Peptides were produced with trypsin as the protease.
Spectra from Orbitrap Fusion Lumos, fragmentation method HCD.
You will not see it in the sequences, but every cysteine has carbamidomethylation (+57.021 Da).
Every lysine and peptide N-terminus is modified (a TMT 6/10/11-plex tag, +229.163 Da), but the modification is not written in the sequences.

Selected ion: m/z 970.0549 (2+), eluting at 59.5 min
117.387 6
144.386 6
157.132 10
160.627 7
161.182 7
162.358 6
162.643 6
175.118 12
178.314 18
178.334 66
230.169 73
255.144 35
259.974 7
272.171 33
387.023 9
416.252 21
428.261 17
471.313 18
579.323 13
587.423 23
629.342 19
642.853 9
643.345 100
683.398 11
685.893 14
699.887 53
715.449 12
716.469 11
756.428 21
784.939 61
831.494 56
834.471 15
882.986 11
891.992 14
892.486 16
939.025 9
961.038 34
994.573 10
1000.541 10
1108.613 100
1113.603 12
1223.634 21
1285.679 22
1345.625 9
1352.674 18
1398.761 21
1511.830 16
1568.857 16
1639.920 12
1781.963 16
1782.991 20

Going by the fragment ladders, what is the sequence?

For the precursor at m/z 970.0549 in charge state 2+, the neutral mass is 1938.095 Da.

y fragments, read from the C-terminus, starting with one water and one proton (19.018):
y1 175.118: +156.100 = R
y2 272.171: +97.053 = P
y ion 428.261: +156.090 = tentatively R, or G + V, order unknown
y ion 1108.613: +680.352 = residues left unassigned
y ion 1223.634: +115.021 = D
y ion 1352.674: +129.040 = E
The whole peptide (MH+) lies 586.43 above the last y ion, matching K(+229.16) with the terminal +229.16

The b ions, taken from the N-terminus, build up from a proton (1.007):
b1 587.423: +586.416 = K(+229.16) with the terminal +229.16
b2 716.469: +129.046 = E
b3 831.494: +115.025 = D
b4 994.573: +163.079 = Y
b6 1285.679: +291.106 = tentatively Q + Y, order unknown
b7 1398.761: +113.082 = L/I
b8 1511.830: +113.069 = L/I
b9 1568.857: +57.027 = G
The last b ion falls 352.23 short of MH+ minus water, which corresponds to residues left unassigned

b 1568.857 plus y 272.171 differs from the neutral mass plus two protons by 99.08 = V

Combined: KEDY(291.106 Da)LLGVPR. These steps give only the mass of each gap. Any L could be I.

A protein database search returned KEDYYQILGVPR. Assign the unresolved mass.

Gap 291.106 -> YQ (291.122)
The peptide's calculated mass is 1938.098 Da.

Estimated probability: 99%
Peak identities:
mz,ion
175.118,y1
230.169,cleaved tag
255.144,y2-NH3
272.171,y2
428.261,y4
587.423,b1
643.345,b6^2
699.887,b7^2
716.469,b2
756.428,b8^2
784.939,b9^2
831.494,b3
834.471,b10^2
882.986,b11^2
961.038,prec-H2O^2
994.573,b4
1108.613,y9
1223.634,y10
1285.679,b6
1352.674,y11
1398.761,b7
1511.830,b8
1568.857,b9